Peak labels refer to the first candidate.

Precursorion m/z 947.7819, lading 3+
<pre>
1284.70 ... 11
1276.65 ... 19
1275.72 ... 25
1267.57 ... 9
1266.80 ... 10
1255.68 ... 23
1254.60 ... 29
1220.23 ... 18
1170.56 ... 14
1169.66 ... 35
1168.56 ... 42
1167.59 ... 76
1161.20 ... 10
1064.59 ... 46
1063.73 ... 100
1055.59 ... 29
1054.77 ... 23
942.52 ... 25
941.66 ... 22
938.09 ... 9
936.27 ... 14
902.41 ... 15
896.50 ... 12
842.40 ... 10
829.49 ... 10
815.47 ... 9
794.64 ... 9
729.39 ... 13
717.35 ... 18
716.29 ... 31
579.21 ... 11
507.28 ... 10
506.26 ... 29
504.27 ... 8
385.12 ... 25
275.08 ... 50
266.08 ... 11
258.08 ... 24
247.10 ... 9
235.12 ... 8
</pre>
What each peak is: none
Best hit: not identified

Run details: Organism: Homo sapiens. The instrument was Orbitrap Fusion. Fragment tolerance: 0.5 m/z.